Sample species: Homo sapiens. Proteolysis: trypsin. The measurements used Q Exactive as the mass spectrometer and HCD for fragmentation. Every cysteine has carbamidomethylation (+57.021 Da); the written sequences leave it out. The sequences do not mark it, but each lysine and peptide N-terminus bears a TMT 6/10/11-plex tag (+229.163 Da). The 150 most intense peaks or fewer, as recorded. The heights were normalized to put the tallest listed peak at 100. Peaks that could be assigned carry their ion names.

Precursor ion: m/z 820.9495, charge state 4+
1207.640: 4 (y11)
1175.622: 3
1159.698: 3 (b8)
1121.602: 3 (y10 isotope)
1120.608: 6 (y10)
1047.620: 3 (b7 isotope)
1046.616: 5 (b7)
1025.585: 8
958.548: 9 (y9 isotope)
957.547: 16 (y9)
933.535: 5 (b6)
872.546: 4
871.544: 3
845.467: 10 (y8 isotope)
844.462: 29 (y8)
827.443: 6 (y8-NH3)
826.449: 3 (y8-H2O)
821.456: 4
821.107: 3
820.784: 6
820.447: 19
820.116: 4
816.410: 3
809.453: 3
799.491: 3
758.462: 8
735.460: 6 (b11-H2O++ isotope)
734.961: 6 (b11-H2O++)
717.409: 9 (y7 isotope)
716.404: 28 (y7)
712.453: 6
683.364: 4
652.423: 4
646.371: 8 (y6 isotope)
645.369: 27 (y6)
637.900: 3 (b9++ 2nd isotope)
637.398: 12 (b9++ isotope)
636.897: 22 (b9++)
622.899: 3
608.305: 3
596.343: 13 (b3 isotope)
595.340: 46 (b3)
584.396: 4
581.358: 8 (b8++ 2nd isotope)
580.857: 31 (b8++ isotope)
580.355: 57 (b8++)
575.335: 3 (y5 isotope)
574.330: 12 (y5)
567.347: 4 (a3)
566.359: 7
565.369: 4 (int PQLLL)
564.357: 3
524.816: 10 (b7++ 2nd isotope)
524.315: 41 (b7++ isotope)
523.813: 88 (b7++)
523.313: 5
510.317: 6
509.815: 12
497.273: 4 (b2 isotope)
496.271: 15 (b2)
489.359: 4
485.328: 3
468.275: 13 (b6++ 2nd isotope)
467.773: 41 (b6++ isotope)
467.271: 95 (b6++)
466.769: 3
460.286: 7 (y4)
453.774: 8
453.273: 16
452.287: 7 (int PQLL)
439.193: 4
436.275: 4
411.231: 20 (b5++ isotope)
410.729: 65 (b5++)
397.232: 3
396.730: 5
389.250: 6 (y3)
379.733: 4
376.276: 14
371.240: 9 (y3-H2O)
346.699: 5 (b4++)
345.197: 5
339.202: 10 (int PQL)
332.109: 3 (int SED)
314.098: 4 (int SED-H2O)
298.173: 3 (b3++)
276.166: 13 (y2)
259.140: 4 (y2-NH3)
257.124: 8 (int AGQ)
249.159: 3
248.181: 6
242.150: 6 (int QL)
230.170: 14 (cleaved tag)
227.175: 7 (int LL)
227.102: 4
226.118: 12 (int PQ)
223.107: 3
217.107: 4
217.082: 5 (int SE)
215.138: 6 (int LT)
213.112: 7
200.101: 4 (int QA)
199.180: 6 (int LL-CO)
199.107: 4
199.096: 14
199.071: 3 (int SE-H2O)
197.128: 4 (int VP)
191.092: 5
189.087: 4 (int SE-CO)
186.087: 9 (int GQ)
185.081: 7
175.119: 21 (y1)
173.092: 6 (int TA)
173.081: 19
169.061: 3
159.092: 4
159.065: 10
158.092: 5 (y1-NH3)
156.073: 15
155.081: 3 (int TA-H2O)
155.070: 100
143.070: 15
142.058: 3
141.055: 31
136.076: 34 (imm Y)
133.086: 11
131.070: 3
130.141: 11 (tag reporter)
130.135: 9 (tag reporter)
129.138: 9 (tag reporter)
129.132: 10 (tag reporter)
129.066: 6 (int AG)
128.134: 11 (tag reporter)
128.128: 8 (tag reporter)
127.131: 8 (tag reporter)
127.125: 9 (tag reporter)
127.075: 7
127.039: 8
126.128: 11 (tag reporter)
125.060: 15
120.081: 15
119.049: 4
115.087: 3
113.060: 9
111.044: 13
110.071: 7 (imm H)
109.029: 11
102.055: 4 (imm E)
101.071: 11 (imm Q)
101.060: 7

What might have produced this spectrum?
EHVPQLLLLLTAGQSEDSYLQAANALTR
Assignment confidence: 99%
Also possible: n/a

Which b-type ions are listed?
b2, b3, b4, b5, b6, b7, b8 and b9.

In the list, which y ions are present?
y1, y2, y3, y4, y5, y6, y7, y8, y9, y10 and y11.

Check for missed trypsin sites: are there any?
No, none.

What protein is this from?
Collagen alpha-3(VI) chain (COL6A3, P12111), residues 741 to 768.